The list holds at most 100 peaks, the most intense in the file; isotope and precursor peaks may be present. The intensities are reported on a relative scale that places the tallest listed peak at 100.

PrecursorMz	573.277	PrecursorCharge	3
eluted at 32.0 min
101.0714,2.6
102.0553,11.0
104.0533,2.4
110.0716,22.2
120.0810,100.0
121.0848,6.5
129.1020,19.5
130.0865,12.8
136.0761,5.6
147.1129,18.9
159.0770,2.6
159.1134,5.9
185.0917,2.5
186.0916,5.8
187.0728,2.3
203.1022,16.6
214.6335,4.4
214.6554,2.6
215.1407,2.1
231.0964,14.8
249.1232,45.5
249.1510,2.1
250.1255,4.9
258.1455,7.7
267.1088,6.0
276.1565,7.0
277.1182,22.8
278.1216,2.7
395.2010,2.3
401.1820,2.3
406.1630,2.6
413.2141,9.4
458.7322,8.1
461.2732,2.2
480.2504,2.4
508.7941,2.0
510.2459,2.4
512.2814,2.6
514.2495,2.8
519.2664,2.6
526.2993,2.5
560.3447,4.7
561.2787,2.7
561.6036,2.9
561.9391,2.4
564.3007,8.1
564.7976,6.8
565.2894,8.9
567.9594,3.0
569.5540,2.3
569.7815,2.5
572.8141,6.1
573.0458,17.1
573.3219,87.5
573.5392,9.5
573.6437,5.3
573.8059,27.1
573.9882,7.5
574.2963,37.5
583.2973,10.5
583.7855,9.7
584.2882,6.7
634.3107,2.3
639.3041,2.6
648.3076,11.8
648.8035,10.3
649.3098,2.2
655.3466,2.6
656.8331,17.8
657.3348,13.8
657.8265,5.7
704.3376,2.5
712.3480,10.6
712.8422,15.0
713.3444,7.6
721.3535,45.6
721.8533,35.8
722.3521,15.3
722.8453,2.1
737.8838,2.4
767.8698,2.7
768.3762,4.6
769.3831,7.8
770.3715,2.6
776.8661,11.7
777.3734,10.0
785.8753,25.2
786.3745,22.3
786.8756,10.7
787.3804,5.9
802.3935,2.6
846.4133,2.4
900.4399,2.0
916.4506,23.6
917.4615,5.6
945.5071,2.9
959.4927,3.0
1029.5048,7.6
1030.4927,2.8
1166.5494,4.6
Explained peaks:
147.1129 y1
276.1565 y2
413.2141 y3
512.2814 y4
583.2973 y9^2
656.8331 y10^2
721.3535 y11^2
785.8753 y12^2
277.1182 b2
406.1630 b3
129.1020 y1-18
130.0865 y1-17
258.1455 y2-18
395.2010 y3-18
712.3480 y11-18^2
776.8661 y12-18^2
249.1232 a2
267.1088 internal HE
101.0714 immonium Q
102.0553 immonium E
104.0533 immonium M
110.0716 immonium H
120.0810 immonium F
121.0848 immonium F 13C
250.1255 a2 13C
278.1216 b2 13C
657.3348 y10^2 13C
721.8533 y11^2 13C
722.3521 y11^2 13C2
777.3734 y12-18^2 13C
786.3745 y12^2 13C
786.8756 y12^2 13C2
787.3804 y12^2 13C3
Call: FEEFMTRHQVHEK
Chance of being right: 99%
Close rivals: none close
PTMs: none
Molecular formula: C76H112N22O22S
Monoisotopic mass: 1716.8042 Da
Share of listed intensity explained: 52%
Cleavages seen: 8 of 12
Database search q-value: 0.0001
From protein: Neurofibromin (Nf1, Q04690)
Observed mass: 1716.809 Da

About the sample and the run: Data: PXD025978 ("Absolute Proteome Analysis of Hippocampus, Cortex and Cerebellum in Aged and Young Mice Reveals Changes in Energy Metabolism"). Species of origin: Mus musculus. Sample conditions: strain: C57BL/10J; extract: SDS lysate, MED FASP LysC and trypsin digest. The proteins had been digested by trypsin. The fragmentation method was HCD, and the measurements were made on Q Exactive HF.